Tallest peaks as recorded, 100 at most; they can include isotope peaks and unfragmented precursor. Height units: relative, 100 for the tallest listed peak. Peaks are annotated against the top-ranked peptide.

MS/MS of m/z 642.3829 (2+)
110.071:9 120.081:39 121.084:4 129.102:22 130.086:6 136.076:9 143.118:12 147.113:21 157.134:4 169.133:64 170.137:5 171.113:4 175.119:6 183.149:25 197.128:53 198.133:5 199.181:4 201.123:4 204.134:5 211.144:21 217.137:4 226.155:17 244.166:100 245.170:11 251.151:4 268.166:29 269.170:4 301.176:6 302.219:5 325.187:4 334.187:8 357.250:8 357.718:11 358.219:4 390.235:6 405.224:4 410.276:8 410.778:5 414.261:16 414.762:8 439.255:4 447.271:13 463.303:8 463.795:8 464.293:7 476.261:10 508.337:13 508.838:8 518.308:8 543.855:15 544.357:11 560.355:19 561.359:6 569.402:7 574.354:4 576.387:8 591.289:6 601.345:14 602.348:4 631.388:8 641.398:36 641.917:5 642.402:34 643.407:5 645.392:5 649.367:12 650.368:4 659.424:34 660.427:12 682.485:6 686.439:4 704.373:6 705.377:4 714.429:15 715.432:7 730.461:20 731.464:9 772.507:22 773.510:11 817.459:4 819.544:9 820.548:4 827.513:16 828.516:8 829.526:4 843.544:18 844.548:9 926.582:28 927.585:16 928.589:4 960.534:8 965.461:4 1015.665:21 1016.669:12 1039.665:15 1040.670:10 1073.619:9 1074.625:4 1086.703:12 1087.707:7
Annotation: y1 at 147.113 | y2 at 204.134 | y4 at 390.235 | y6 at 574.354 | y7 at 645.392 | y10 at 960.534 | y11 at 1073.619 | b2 at 211.144 | b4 at 439.255 | y1-H2O at 129.102 | y1-NH3 at 130.086 | a2 at 183.149 | y11 iso1 at 1074.625
Peptide call: PLIDSIAAISVGK [90%]
Monoisotopic mass: 1282.7497 Da | Cleavages seen: 8 of 12 | Specificity: one end was not made by the enzyme

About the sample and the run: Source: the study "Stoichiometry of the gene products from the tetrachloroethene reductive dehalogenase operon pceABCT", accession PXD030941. Origin (species): Dehalobacter restrictus. The proteins were cleaved with trypsin. Mass spectrometer: Orbitrap Exploris 480. Fragmentation method: HCD.